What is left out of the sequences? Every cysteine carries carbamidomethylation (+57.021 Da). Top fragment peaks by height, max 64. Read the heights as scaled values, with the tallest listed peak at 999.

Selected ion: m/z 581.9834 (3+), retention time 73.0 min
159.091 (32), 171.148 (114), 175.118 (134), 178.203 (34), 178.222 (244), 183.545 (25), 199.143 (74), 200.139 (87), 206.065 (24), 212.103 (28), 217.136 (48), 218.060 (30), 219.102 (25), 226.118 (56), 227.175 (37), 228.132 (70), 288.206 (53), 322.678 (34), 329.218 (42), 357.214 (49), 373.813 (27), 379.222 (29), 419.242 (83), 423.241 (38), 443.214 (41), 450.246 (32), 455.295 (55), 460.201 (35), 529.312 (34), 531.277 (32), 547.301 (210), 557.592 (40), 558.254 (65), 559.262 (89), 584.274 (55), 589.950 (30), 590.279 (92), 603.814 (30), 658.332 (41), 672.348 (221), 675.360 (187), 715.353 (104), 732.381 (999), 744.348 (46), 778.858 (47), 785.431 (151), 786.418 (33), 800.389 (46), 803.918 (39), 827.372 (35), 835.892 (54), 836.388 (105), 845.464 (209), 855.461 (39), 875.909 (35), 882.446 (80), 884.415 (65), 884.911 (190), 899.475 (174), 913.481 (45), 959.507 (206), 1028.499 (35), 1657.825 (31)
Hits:
* GCK[GG]VLLNIGQQMLR [99%]
Mods: a diglycine remnant of ubiquitin on K3; Error: -0.0 ppm; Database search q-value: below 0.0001; Source protein: High affinity cationic amino acid transporter 1 (SLC7A1, P30825); Position in protein: 2-15; Protein's organism: Homo sapiens; Measured neutral mass: 1742.928 Da; Residues the ladder does not order: G1-C2
Fragment matches:
  732.381 y6
  672.348 b5
  547.301 y4
  845.464 y7
  959.507 y8
  675.360 y5
  899.475 b7
  785.431 b6
  175.118 y1
  715.353 y6-NH3
  559.262 b4
  200.139 int. LN-CO
  419.242 y3
  882.446 b7-NH3
  228.132 int. LN
  455.295 int. K[GG]VL
  288.206 y2
  658.332 y5-NH3
  423.241 y7 2+
  227.175 int. LL
  460.201 b3
  450.246 b7 2+
  218.060 b2

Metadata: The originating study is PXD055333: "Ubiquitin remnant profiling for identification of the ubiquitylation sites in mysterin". The biological source of the sample is Homo sapiens. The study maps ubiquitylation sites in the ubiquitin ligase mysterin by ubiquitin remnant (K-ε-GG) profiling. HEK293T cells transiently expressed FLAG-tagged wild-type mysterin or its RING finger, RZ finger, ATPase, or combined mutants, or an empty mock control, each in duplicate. Sample conditions: strain: HEK293T; material: cells; extract: K-ε-GG ubiquitin remnant peptide enrichment. The proteins underwent trypsin digestion. Mass spectrometer: Orbitrap Fusion Lumos. Fragmentation method: HCD.